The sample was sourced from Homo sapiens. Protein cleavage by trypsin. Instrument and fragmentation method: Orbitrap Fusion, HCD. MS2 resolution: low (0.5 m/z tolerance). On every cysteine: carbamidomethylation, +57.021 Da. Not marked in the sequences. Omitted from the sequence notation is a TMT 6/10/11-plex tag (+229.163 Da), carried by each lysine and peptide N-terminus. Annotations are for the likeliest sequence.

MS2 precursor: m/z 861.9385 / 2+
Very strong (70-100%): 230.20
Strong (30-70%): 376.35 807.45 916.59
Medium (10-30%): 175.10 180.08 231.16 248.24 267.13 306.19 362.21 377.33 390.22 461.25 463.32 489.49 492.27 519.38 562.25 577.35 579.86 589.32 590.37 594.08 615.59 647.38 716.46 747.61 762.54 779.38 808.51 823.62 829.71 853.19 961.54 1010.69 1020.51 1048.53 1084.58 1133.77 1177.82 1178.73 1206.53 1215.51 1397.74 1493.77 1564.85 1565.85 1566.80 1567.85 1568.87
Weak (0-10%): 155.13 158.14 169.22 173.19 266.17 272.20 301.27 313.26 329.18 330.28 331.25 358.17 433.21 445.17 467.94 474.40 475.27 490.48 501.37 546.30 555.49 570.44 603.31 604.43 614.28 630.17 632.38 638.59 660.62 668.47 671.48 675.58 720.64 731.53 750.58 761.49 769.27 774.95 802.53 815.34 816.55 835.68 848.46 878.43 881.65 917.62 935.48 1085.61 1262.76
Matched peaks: [(376.35, "y1 +K"), (489.49, "y2 +I"), (675.58, "y3 +W"), (762.54, "y4 +S"), (916.59, "y6 +PG"), (1133.77, "y8 +GC"), (1262.76, "y9 +E"), (390.22, "b1 +C"), (461.25, "b2 +A"), (590.37, "b3 +E"), (647.38, "b4 +G"), (807.45, "b5 +C"), (961.54, "b7 +PG"), (1048.53, "b8 +S"), (802.53, "y5-NH3"), (362.21, "a1"), (853.19, "precursor-H2O^2+"), (377.33, "y1 isotope"), (808.51, "b5 isotope"), (917.62, "y6 isotope")]
Top candidate: CAEGCPGSWIK (near certain)
Modifications: only the fixed ones
Monoisotopic mass: 1721.8635 Da
Share of listed intensity explained: 27%
Bonds covered: 9 of 10
From protein: N-acetylglucosamine-1-phosphotransferase subunits alpha/beta (GNPTAB, Q3T906)
Residues: 438-448
Peptide ends: one end was not made by the enzyme
Order not fixed by the main ion series: P6-G7